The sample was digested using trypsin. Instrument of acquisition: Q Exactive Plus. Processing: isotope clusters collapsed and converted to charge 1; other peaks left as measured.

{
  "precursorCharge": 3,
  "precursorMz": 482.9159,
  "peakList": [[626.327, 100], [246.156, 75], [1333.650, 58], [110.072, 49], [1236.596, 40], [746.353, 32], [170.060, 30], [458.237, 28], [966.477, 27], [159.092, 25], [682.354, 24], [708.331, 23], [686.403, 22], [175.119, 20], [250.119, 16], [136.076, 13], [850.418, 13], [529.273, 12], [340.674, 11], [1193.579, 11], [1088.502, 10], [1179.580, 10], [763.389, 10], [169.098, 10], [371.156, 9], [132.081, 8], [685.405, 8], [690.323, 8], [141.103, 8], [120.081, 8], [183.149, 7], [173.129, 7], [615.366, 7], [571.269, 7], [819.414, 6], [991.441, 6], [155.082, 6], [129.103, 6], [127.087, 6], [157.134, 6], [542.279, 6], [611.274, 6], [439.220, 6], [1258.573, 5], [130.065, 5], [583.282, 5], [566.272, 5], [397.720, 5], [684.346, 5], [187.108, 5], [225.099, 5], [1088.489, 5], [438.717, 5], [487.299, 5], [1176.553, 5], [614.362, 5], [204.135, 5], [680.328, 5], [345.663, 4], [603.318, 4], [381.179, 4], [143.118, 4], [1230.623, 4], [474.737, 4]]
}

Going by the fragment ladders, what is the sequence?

Neutral precursor mass: 1445.726 Da, from m/z 482.9159 at charge 3+.

The y-ion series, read from the C-terminus, with a start of 19.018 (water plus a proton):
y1 175.119: +156.101 = R
y2 246.156: +71.037 = A
y4 458.237: +212.081 = possibly D + P
y5 529.273: +71.036 = A
y6 626.327: +97.054 = P
y7 763.389: +137.062 = H
y8 850.418: +87.029 = S
y ion 1179.580: +329.162 = a gap, left open
y ion 1236.596: +57.016 = G
y ion 1333.650: +97.054 = P
Remaining mass between the last y ion and MH+: 113.08 = L/I

What the steps support is LPG[329.162]SHPA[212.081]AR; they leave the rest open. L stands for leucine or isoleucine, which have the same mass.

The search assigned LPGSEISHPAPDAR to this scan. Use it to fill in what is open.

329.162 Da is SEI, whose residues add up to 329.159.
212.081 Da is PD, whose residues add up to 212.080.
Its calculated mass is 1445.726 Da, and the precursor gives 1445.726.

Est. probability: 99%
Peak annotations:
* 110.072 = immonium H
* 127.087 = internal-PG-CO
* 141.103 = internal-PA-CO
* 155.082 = internal-PG
* 169.098 = internal-PA
* 175.119 = y1
* 183.149 = a2
* 225.099 = internal-SH
* 246.156 = y2
* 371.156 = internal-PGSE
* 381.179 = internal-PAPD
* 458.237 = y4
* 529.273 = y5
* 626.327 = y6
* 746.353 = y7-NH3
* 763.389 = y7
* 850.418 = y8
* 1179.580 = y11
* 1236.596 = y12
* 1333.650 = y13